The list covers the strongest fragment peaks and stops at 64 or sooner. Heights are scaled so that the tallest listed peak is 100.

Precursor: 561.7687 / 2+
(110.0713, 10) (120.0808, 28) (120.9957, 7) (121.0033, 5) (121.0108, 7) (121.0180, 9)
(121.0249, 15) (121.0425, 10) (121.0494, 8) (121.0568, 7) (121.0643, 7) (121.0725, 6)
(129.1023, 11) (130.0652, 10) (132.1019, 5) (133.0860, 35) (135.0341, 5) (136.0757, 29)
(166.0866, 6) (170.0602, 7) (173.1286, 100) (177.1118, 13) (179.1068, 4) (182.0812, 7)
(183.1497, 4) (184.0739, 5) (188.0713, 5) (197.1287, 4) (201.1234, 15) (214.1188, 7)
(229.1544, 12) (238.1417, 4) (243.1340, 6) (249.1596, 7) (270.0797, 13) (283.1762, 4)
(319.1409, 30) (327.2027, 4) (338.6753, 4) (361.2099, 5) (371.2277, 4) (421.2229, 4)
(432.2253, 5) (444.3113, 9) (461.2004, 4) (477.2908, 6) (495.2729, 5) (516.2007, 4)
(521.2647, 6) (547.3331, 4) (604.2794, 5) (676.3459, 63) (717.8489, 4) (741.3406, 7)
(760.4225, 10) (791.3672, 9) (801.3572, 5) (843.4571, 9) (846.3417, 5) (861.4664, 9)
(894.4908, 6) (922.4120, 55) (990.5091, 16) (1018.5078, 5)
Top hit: TVMDPFLHY
Probability: 0.99
Alternative assignments: none
Modifications: none
Mass error: +1.1 ppm
Backbone bonds with an ion: 6 of 8
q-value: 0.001
From protein: Trace amine-associated receptor 1 (TAAR1, Q96RJ0)
Neutral mass: 1121.523 Da
Order not shown by the fragments: T1-V2, P5-F6
Marked peaks: 110.0713 [immonium H]; 120.0808 [immonium F]; 136.0757 [immonium Y]; 173.1286 [a2]; 182.0812 [y1]; 201.1234 [b2]; 319.1409 [y2]; 338.6753 [y5++]; 432.2253 [y3]; 495.2729 [internal PFLH]; 676.3459 [y5]; 791.3672 [y6]; 922.4120 [y7]

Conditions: The sample analysed here came from Homo sapiens. Sample details: material: primary tumor tissue (colon); clinical group: mucinous adenocarcinoma; extract: HLA class I peptides (W6/32 immunoprecipitation). A protease was not used on the sample before the peptides were measured. The instrument was Orbitrap Ascend.